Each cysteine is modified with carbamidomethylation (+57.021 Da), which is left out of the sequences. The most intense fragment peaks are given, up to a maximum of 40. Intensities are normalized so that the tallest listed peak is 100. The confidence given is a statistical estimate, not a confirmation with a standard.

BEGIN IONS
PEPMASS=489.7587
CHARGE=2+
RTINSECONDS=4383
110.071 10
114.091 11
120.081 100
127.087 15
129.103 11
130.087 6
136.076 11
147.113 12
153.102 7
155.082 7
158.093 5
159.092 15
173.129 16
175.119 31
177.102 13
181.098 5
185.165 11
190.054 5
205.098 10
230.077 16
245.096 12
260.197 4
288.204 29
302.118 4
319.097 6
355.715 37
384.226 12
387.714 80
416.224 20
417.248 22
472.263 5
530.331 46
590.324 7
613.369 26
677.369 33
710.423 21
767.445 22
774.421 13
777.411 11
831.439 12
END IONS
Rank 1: FGPM[+15.9949]IEIR (very high, 99%)
Modified residues: oxidation on M4 | Observed mass: 977.503 Da | Order taken from the database: none
Assigned peaks: immonium F at 120.08; GP-CO internal at 127.09; GP internal at 155.08; y1-NH3 at 158.09; y1 at 175.12; a2 at 177.10; b2 at 205.10; PM[+15.9949] internal at 245.10; y2 at 288.20; GPM[+15.9949] internal at 302.12; y6-CH4SO++ at 355.72; y7-CH4SO++ at 384.23; y6++ at 387.71; y7++ at 416.22; y3 at 417.25; y4 at 530.33; y5-CH4SO at 613.37; y5 at 677.37; y6-CH4SO at 710.42; y7-CH4SO at 767.45; y6 at 774.42; y7 at 831.44

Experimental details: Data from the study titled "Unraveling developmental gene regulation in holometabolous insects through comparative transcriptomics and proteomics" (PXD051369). Species of origin: Bombyx mori. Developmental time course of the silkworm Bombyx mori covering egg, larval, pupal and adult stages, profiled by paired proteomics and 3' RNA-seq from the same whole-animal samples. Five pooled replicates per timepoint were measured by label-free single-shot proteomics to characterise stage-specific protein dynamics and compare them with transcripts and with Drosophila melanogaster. Protease for the digest: trypsin. The fragmentation method was HCD, and the measurements were made on Orbitrap Exploris 480.